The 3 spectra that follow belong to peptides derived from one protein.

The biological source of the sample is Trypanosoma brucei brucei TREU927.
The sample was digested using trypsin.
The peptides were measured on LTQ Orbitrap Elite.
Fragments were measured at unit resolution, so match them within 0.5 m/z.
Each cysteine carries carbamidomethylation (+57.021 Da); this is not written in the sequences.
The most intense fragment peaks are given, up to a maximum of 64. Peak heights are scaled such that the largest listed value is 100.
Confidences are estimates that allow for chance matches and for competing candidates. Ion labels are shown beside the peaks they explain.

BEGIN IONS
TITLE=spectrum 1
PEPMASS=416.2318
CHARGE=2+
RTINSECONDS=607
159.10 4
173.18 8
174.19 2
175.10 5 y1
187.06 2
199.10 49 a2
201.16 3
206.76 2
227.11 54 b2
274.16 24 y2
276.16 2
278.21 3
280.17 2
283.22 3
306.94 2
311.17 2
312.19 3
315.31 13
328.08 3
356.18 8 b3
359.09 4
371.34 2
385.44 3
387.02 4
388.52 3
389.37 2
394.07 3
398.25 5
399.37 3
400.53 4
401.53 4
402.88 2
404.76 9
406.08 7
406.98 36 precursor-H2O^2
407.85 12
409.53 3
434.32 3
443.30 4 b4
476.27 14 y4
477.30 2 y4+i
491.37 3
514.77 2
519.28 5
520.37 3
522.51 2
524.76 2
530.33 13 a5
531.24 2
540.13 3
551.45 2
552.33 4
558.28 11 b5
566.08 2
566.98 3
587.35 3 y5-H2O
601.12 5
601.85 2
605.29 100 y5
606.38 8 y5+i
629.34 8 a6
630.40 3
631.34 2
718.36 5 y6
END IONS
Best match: LLESDVR
Assignment confidence: 99%

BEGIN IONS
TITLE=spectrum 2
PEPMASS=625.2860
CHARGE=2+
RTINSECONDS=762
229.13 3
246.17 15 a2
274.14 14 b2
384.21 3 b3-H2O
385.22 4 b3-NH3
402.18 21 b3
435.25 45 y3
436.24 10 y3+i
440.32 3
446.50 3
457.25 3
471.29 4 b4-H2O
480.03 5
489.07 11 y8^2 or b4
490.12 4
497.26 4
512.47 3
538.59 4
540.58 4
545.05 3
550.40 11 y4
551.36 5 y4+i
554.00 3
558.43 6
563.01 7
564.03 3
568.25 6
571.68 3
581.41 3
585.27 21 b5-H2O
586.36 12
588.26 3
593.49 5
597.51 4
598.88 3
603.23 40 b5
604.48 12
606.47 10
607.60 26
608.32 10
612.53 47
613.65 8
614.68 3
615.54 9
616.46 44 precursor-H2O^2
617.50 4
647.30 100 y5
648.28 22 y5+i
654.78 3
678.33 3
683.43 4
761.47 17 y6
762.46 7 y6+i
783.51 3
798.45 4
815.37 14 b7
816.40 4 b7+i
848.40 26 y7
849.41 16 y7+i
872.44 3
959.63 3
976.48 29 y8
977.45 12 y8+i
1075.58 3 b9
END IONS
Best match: CLQSNPDPYR
Assignment confidence: 99%

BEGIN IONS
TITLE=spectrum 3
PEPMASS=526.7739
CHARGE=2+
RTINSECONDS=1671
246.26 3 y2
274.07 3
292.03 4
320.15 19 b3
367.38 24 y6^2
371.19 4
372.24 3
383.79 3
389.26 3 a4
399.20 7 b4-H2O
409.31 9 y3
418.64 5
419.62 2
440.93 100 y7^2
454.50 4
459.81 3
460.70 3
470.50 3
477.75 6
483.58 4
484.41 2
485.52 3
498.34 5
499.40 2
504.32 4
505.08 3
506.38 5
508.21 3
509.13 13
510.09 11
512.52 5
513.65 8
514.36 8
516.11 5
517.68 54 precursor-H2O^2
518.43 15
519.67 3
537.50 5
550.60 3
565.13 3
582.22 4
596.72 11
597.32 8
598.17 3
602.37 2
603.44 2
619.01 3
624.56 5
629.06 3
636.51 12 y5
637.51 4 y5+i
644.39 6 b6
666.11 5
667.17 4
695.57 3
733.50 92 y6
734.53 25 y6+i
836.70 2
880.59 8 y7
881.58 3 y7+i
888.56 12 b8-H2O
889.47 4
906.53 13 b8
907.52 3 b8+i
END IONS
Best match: GDFPVQYVK
Assignment confidence: 99%

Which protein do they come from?
ADP-ribosylglycohydrolase (Tb11.01.3710, Q382Z4).

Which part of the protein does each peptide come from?
GDFPVQYVK (111-119), CLQSNPDPYR (202-211), LLESDVR (263-269).

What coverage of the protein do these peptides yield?
26 of 349 residues covered (7%).